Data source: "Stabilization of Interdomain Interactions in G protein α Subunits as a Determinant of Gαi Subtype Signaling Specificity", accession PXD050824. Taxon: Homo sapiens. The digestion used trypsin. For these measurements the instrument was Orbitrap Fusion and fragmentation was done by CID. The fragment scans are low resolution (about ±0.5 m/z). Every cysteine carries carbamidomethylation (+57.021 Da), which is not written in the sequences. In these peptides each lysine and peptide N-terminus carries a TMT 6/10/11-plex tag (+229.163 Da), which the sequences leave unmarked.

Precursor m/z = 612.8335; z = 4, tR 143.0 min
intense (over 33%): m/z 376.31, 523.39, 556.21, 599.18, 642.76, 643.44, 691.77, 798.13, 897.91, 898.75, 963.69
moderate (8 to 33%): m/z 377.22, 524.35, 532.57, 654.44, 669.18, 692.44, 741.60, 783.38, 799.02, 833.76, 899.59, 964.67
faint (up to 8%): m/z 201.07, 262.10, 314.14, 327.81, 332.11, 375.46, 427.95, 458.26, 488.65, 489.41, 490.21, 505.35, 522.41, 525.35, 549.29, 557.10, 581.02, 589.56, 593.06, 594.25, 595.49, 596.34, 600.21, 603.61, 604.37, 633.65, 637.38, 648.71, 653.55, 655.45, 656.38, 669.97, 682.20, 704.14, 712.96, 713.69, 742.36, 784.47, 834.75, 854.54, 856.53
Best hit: MDFKEDLSGIAEMFK, 99%
Theoretical neutral mass: 2447.3049 Da; Source protein: Proliferation marker protein Ki-67 (MKI67, P46013); Position in protein: 746-760; Taxon: Homo sapiens
Fragment matches: y1 (376.31); y2 (523.39); y3 (654.44); y4 (783.38); y5 (854.54); y8^2 (556.21); b7^2 (669.18); b8^2 (712.96); b9^2 (741.60); b10^2 (798.13); b11^2 (833.76); b12^2 (897.91); b13^2 (963.69); y2-H2O (505.35); b2-H2O (458.26); y1 iso1 (377.22); y2 iso1 (524.35); y3 iso1 (655.45); y4 iso1 (784.47)